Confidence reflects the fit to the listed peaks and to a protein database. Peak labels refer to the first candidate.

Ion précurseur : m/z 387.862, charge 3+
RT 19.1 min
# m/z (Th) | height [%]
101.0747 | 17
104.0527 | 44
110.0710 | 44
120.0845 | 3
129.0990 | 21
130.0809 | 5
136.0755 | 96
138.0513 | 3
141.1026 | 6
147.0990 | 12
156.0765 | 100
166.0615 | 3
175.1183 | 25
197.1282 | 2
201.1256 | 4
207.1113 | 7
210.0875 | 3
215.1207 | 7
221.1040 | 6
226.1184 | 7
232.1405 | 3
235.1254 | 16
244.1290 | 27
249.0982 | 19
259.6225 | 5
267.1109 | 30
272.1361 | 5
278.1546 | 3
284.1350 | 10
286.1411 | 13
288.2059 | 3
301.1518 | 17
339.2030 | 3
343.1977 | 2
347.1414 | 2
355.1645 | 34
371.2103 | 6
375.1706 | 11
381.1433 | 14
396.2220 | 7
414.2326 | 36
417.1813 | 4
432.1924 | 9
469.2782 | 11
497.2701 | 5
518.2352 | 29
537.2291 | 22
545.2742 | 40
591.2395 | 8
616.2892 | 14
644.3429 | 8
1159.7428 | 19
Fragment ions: {"immonium M": 104.05, "immonium H": 110.07, "immonium Y": 136.08, "y1": 156.08, "b2-H2O": 226.12, "b2": 244.13, "y4^2": 259.62, "y2-NH3": 267.11, "y2": 284.14, "DIG internal": 286.14, "b3-H2O": 339.20, "b4-H2O": 396.22, "b4": 414.23, "DIGM internal": 417.18, "y4": 518.24, "b5": 545.27, "b6": 644.34}
Best hit: KDIGMVYAQH
Confidence: confident
Not ruled out: none close
Molecular formula: C51H80N14O15S
Theoretical neutral mass: 1160.5648 Da
Bonds covered: 6 of 9
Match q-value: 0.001
Protein match: Vitellogenin (EOD39_12989, A0A662YPP2)
Neutral mass: 1160.564 Da
Residues whose order the peaks leave open: K1-D2, I3-G4, Y7-A8

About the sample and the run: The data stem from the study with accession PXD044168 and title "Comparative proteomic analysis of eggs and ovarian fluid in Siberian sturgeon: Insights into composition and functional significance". The sample is from Acipenser baerii. The digest was prepared with trypsin. MS/MS acquired on Orbitrap Exploris 480.